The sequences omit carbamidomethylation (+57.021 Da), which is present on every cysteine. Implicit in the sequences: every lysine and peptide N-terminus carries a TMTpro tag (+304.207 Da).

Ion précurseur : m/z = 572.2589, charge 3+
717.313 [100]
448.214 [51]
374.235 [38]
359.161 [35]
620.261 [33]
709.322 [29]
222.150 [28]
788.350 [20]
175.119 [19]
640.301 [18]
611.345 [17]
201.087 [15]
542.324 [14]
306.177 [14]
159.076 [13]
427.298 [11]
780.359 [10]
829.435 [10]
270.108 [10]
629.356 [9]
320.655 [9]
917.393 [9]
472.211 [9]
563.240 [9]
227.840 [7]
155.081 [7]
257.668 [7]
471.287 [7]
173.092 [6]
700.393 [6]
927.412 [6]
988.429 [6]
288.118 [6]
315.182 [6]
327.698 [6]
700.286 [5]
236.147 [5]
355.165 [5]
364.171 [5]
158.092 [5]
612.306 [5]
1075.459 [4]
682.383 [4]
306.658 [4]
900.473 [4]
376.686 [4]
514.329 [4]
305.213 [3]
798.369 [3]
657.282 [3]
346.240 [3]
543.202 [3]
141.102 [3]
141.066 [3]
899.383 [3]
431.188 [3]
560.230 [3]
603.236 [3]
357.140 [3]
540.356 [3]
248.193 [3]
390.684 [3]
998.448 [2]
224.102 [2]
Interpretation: S(+79.97)PASAEAPGDSGER, probability 0.99
Elemental formula: C60[13C]7H109N18[15N]2O30P
Calculated monoisotopic mass: 1713.7532 Da
Backbone bonds with an ion: 10 of 13
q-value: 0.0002
Protein: Zinc finger protein 511 (ZNF511, Q8NB15)
Location: 185-198
Organism: Homo sapiens
Residues the ladder does not order: P2-A3, S11-E13
Labelled peaks: 175.119: y1 | 448.214: y4 | 563.240: y5 | 620.261: y6 | 717.313: y7 | 359.161: y7++ | 788.350: y8 | 917.393: y9 | 988.429: y10 | 1075.459: y11 | 472.211: b1 | 640.301: b3 | 798.369: b5 | 927.412: b6 | 998.448: b7 | 158.092: y1-NH3 | 431.188: y4-NH3 | 603.236: y6-NH3 | 700.286: y7-NH3 | 899.383: y9-H2O | 471.287: b2-H3PO4 | 542.324: b3-H3PO4 | 629.356: b4-H3PO4 | 709.322: b4-H2O | 700.393: b5-H3PO4 | 780.359: b5-H2O | 829.435: b6-H3PO4 | 900.473: b7-H3PO4 | 612.306: a3 | 141.066: int. AS-H2O | 155.081: int. PG | 159.076: int. AS | 173.092: int. AE-CO | 201.087: int. AE | 270.108: int. PGD | 288.118: int. SAE | 357.140: int. PGDS | 543.202: int. PGDSGE | 305.213: cleaved tag

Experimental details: Derived from Homo sapiens. Sample details: method: TMTpro 18-plex, Orbitrap HCD MS2. Digestion was done with trypsin. These are HCD spectra.